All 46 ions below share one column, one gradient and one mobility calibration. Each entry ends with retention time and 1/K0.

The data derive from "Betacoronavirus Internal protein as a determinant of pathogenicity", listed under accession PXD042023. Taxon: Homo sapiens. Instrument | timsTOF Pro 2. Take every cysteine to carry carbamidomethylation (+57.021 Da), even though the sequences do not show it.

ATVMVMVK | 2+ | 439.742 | 25.7 min | 0.796
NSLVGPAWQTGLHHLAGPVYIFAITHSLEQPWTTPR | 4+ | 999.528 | 51.9 min | 1.223
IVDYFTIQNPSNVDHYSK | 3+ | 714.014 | 37.3 min | 0.859
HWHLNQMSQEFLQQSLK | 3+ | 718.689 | 38.8 min | 0.922
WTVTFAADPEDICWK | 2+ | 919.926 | 47.9 min | 1.134
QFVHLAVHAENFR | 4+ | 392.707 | 27.8 min | 0.786
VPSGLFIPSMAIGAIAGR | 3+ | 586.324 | 52.2 min | 0.885
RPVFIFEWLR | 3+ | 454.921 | 47.5 min | 0.775
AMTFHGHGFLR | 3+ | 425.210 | 21.6 min | 0.778
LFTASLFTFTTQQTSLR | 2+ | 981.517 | 50.2 min | 1.283
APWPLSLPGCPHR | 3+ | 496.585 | 38.6 min | 0.808
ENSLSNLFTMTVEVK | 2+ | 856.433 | 49.0 min | 1.121
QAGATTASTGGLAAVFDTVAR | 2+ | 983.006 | 45.5 min | 1.178
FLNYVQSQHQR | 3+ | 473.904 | 19.0 min | 0.776
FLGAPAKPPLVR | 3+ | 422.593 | 30.5 min | 0.822
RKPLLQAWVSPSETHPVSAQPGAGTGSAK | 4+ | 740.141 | 28.2 min | 0.998
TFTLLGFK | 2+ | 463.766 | 43.3 min | 0.815
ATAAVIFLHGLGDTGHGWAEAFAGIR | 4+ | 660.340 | 49.8 min | 0.919
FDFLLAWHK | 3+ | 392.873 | 44.5 min | 0.750
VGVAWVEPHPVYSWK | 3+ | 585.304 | 40.1 min | 0.897
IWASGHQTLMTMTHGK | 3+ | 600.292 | 24.8 min | 0.870
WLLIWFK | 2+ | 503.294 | 52.7 min | 0.842
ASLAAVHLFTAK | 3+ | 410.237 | 33.4 min | 0.776
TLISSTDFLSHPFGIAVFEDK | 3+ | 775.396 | 51.8 min | 0.992
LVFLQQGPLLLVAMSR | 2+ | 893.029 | 54.4 min | 1.154
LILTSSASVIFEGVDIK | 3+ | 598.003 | 50.4 min | 0.904
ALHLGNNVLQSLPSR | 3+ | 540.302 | 35.9 min | 0.811
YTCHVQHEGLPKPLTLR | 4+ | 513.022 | 23.6 min | 0.856
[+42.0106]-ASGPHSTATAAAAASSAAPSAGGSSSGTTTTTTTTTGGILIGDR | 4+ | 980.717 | 36.9 min | 1.221
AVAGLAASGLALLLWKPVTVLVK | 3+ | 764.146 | 56.5 min | 1.054
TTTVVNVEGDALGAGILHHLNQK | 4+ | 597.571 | 40.3 min | 0.884
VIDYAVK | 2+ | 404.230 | 19.0 min | 0.747
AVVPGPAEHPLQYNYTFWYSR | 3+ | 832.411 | 43.2 min | 0.981
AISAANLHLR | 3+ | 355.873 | 23.1 min | 0.726
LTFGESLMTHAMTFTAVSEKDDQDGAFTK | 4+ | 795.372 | 45.7 min | 1.035
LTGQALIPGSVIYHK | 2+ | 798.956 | 36.0 min | 1.121
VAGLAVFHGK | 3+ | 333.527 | 22.8 min | 0.720
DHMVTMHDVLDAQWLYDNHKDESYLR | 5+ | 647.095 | 42.2 min | 0.915
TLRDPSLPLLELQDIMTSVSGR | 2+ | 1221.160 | 54.3 min | 1.363
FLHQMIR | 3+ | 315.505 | 18.6 min | 0.703
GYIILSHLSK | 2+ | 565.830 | 29.6 min | 0.942
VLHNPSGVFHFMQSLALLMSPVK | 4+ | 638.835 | 54.1 min | 0.901
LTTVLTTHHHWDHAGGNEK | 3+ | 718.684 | 15.6 min | 0.890
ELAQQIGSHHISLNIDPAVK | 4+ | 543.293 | 36.0 min | 0.871
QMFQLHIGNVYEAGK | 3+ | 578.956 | 38.5 min | 0.863
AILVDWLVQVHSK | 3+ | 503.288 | 44.9 min | 0.824